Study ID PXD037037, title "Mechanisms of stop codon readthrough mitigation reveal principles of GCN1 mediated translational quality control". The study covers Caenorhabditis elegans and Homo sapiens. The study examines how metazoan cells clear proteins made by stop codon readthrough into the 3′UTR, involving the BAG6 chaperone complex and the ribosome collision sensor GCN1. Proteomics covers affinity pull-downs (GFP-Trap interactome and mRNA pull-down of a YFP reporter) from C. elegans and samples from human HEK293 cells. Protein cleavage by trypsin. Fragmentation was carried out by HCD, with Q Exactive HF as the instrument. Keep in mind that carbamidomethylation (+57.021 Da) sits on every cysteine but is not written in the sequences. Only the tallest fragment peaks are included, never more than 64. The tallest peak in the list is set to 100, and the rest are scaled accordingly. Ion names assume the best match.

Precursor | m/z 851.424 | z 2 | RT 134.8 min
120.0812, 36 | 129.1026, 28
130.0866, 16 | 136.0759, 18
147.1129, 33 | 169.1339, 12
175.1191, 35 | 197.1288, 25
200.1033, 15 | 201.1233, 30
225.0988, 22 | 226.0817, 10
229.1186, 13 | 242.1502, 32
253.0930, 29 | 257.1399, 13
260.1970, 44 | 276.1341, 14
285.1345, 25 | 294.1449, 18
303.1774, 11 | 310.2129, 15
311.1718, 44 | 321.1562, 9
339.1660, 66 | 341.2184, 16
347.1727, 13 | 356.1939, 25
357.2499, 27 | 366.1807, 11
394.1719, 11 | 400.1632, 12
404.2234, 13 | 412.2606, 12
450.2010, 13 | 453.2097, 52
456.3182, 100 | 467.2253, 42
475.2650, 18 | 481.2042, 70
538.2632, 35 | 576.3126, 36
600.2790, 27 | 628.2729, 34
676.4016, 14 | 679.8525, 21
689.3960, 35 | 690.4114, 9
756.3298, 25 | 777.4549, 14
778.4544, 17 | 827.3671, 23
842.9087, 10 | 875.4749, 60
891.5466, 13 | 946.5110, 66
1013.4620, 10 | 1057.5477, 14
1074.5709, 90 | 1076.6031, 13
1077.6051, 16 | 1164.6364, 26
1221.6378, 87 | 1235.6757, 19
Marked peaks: y1+ +R 175.12, y2+ +Q 303.18, y3+ +T 404.22, y4+ +A 475.27, y5+ +T 576.31, y6+ +L 689.40, y7+ +W 875.47, y8+ +A 946.51, y9+ +Q 1074.57, y10+ +F 1221.64, y11++ +H 679.85, b2+ +DL 229.12, b4+ +DH 481.20, b5+ +F 628.27, b6+ +Q 756.33, b7+ +A 827.37, y9-NH3+ 1057.55, a2+ 201.12, a4+ 453.21, a5+ 600.28, parent-NH3++ 842.91, internal QA 200.10, internal DH-CO 225.10, internal DH 253.09, internal HF-CO 257.14, internal FQ 276.13, internal HF 285.13, internal FQA 347.17, internal LDH 366.18, internal DHF 400.16, immonium F 120.08
Shortlist:
1) DLDHFQAWLTATQR: very high, 99%
Elemental formula: C76H112N22O23
Monoisotopic mass: 1700.8271 Da
Matched intensity: 55%
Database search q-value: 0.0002